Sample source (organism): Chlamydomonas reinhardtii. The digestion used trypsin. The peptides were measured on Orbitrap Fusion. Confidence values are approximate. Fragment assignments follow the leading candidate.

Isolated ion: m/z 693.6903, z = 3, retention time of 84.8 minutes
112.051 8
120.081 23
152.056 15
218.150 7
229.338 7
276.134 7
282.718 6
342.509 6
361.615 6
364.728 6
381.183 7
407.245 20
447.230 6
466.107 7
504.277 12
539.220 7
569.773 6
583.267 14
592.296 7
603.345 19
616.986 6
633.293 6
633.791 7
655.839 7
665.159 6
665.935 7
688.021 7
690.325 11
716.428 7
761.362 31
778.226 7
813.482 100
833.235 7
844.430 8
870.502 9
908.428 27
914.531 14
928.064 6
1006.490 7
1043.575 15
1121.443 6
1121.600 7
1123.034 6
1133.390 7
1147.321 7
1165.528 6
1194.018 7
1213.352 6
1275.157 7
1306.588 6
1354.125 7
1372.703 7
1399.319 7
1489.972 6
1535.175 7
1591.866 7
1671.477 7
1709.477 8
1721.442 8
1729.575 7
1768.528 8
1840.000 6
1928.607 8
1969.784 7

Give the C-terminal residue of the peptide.
The residue is arginine (R).

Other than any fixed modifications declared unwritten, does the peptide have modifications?
Yes. Modification entry: oxidation on M2.

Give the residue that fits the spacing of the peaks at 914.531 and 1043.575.
gap=129.044; residue=glutamate (E); residue mass=129.043

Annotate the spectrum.
813.482 = y7, 761.362 = b7, 908.428 = b8, 120.081 = Imm-F, 407.245 = y7++, 603.345 = y5, 1043.575 = y9, 914.531 = y8, 583.267 = b10++, 504.277 = y4, 690.325 = b6, 844.430 = b8-CH4SO, 716.428 = y6, 633.791 = b11++, 1372.703 = y12-NH3, 381.183 = b7++, 276.134 = int(FQ), 1165.528 = b10

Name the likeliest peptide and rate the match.
RM(ox)IGTDAFQETPIVEVTR (confidence 0.99)